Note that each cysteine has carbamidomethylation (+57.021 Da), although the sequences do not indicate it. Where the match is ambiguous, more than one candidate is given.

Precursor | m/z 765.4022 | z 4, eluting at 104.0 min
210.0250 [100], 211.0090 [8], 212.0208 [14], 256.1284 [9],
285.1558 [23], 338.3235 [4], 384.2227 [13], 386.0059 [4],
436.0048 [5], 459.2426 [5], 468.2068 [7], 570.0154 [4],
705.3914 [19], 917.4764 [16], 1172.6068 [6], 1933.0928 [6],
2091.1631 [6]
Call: NAVVVGPETPVGVHTSVTAAPASPDPAYAGVK [60%] or something else [40%]
Observed mass: 3057.580 Da
Ion assignments:
256.1284: internal PAS
285.1558: b3
384.2227: b4
459.2426: y9(2+)
468.2068: internal PASPD
705.3914: y7
917.4764: y9
1172.6068: y12

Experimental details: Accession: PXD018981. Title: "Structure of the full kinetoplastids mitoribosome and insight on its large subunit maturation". Species listed for the study: Leishmania tarentolae and Trypanosoma cruzi cruzi. Protein digestion was performed with trypsin. Source instrument: Q Exactive.